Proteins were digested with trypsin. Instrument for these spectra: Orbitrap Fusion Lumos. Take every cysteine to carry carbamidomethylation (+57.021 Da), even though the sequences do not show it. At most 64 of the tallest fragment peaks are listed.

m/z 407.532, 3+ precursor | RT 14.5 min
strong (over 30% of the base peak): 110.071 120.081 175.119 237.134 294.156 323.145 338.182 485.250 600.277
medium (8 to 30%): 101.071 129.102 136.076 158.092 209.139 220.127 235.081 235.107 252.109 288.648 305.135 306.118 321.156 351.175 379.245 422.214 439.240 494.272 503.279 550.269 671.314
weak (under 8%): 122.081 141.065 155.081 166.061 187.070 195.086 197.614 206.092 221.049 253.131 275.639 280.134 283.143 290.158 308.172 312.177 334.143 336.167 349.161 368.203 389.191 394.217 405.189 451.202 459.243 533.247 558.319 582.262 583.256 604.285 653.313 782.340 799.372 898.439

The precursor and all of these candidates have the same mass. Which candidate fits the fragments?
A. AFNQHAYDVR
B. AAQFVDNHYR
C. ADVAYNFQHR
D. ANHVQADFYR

D (ANHVQADFYR).

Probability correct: 99%
Assigned peaks:
* 175.119 = y1
* 338.182 = y2
* 485.250 = y3
* 600.277 = y4
* 671.314 = y5
* 799.372 = y6
* 898.439 = y7
* 323.145 = b3
* 422.214 = b4
* 550.269 = b5
* 275.639 = b5^2
* 321.156 = y2-NH3
* 582.262 = y4-H2O
* 583.256 = y4-NH3
* 782.340 = y6-NH3
* 305.135 = b3-H2O
* 306.118 = b3-NH3
* 405.189 = b4-NH3
* 533.247 = b5-NH3
* 604.285 = b6-NH3
* 158.092 = a2
* 394.217 = a4
* 187.070 = internal-AD
* 209.139 = internal-HV-CO
* 237.134 = internal-HV
* 252.109 = internal-NH
* 351.175 = internal-NHV
* 101.071 = imm. Q
* 110.071 = imm. H
* 120.081 = imm. F
* 136.076 = imm. Y